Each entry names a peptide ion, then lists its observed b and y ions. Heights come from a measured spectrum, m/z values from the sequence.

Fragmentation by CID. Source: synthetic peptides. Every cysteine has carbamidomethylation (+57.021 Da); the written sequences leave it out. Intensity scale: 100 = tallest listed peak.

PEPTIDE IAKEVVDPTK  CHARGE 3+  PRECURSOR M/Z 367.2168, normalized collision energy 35
147.113 2 y1
157.115 5 b3 2+
173.110 3 y3 2+
185.128 7 b2
230.624 5 y4 2+
248.160 2 y2
271.171 2 b5 2+
280.158 4 y5 2+
320.705 11 b6 2+
329.692 2 y6 2+
345.213 39 y3
378.219 15 b7 2+
442.266 3 b4
458.261 39 y8 2+
460.240 32 y4
477.269 1 b9 2+
493.779 100 y9 2+
541.334 11 b5
559.309 6 y5
640.403 3 b6
755.430 1 b7
787.420 3 y7

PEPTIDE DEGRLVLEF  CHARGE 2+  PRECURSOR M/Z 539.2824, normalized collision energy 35
166.086 35 y1
245.077 6 b2
295.129 22 y2
302.098 2 b3
335.680 3 b6 2+
392.222 12 b7 2+
408.213 29 y3
417.248 7 y7 2+
456.743 100 b8 2+
458.199 5 b4
481.769 5 y8 2+
507.281 11 y4
571.283 4 b5
620.365 8 y5
670.352 56 b6
783.436 55 b7
833.488 7 y7
912.479 80 b8
962.531 1 y8

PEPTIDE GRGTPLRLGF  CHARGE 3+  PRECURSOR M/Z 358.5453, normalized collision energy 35
166.086 32 y1
186.603 5 b4 2+
214.130 2 b2
223.108 15 y2
235.130 25 b5 2+
246.650 2 y4 2+
271.151 3 b3
291.672 58 b6 2+
303.192 4 y5 2+
336.192 33 y3
351.719 59 y6 2+
369.722 84 b7 2+
372.199 35 b4
426.264 51 b8 2+
454.775 100 b9 2+
492.293 63 y4
605.377 21 y5
702.430 8 y6

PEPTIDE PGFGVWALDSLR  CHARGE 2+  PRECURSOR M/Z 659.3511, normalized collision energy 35
288.203 1 y2
302.150 7 b3
359.171 12 b4
375.235 19 y3
430.735 22 y7 2+
458.240 24 b5
490.262 14 y4
582.314 2 y10 2+
603.346 21 y5
644.319 13 b6
674.383 37 y6
715.356 8 b7
828.440 6 b8
860.462 100 y7
943.467 18 b9
959.531 10 y8
1016.552 19 y9
1143.583 1 b11
1163.621 8 y10
1220.642 6 y11

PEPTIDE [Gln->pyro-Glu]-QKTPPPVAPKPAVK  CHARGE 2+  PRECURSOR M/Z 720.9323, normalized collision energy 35
240.134 2 b2
246.181 1 y2
341.182 3 b3
355.732 1 y7 2+
414.271 11 y4
438.235 6 b4
450.253 2 b9 2+
453.792 12 y9 2+
502.319 38 y10 2+
535.287 3 b5
542.366 14 y5
550.845 100 y11 2+
598.345 1 b12 2+
601.369 11 y12 2+
639.419 22 y6
647.880 6 b13 2+
710.456 15 y7
731.409 6 b7
802.446 12 b8
809.524 4 y8
906.577 30 y9
1003.630 26 y10
1027.594 6 b10
1100.683 14 y11
1195.683 2 b12
1201.730 2 y12
1294.752 5 b13